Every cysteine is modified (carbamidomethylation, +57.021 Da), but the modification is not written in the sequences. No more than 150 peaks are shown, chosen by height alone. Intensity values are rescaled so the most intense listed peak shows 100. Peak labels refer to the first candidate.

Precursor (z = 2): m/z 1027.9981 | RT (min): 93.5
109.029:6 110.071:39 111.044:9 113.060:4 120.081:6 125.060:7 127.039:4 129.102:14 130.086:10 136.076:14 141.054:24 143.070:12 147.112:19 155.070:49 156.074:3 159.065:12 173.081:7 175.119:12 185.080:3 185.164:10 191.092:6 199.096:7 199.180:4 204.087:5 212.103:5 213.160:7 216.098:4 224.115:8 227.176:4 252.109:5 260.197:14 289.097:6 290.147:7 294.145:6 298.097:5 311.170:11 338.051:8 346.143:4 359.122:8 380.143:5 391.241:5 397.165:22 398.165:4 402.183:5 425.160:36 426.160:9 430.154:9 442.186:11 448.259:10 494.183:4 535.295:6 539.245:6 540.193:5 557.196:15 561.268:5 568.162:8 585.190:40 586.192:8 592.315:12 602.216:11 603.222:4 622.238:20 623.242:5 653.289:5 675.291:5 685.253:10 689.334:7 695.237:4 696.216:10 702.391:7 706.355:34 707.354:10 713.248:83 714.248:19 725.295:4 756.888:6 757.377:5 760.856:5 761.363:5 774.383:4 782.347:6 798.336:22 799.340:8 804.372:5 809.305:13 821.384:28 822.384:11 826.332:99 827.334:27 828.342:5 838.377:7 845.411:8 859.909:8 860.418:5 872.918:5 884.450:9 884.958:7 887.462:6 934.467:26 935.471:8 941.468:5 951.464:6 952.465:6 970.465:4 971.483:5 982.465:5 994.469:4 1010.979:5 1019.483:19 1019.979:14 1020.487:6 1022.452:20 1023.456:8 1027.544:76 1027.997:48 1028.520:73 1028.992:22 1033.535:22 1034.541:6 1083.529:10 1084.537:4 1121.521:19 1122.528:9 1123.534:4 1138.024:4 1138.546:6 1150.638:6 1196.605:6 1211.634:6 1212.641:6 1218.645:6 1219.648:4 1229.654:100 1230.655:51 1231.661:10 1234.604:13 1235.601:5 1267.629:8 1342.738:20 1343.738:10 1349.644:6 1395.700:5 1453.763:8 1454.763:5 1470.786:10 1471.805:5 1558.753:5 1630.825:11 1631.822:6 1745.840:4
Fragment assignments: y12 at 1229.654, b6 at 826.332, b5 at 713.248, y12 M+1 at 1230.655, prec^2+ at 1027.997, b4 at 585.190, imm(H) at 110.071, b3 at 425.160, y7 at 706.355, y8 at 821.384, b6 M+1 at 827.334, y9 at 934.467, a3 at 397.165, y10 at 1033.535, a6 at 798.336, b8 at 1022.452, y13 at 1342.738, b9 at 1121.521, b5 M+1 at 714.248, prec-NH3^2+ at 1019.483, y1 at 147.112, a4 at 557.196, y2 at 260.197, y1-H2O at 129.102, prec-NH3^2+ M+1 at 1019.979, b10 at 1234.604, b6-NH3 at 809.305, y6 at 592.315, y8 M+1 at 822.384, y15 at 1630.825, y14 at 1470.786, b5-NH3 at 696.216, y1-NH3 at 130.086, a5 at 685.253, y13 M+1 at 1343.738, y7 M+1 at 707.354, int. VI-CO at 185.164, y12 M+2 at 1231.661, y4 at 448.259, y16^2+ at 884.450, b3 M+1 at 426.160, b9 M+1 at 1122.528, y14-NH3 at 1453.763, int. NH-CO at 224.115, y9 M+1 at 935.471, b8 M+1 at 1023.456, a6 M+1 at 799.340, b4 M+1 at 586.192, b4-NH3 at 568.162, y16^2+ M+1 at 884.958, int. VI at 213.160, y7-NH3 at 689.334, y12-NH3 at 1212.641, y5 at 535.295, y15 M+1 at 1631.822, prec-NH3^2+ M+2 at 1020.487, y12-H2O at 1211.634, b11 at 1349.644, y10 M+1 at 1034.541, int. CQ at 289.097, b13^2+ at 760.856, b6 M+2 at 828.342, b9^2+ at 561.268, y17^2+ at 941.468, b10 M+1 at 1235.601, int. HC at 298.097, int. NH at 252.109, y14-NH3 M+1 at 1454.763, y3 at 391.241, int. CQL at 402.183, b13^2+ M+1 at 761.363, b14^2+ at 804.372, b9 M+2 at 1123.534, a3 M+1 at 398.165, b5-H2O at 695.237
Plausible peptides:
* [Acetyl]-MNHCQLPVVIDNGSGMIK (99%)
Calculated monoisotopic mass: 2053.9747 Da
Mass error: +3.4 ppm
Explained intensity: 64%
Cleavages seen: 16 of 17

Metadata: The sample comes from Homo sapiens. Sample details: material: ejaculated spermatozoa. Protein digestion was performed with trypsin. The experiment used HCD for fragmentation.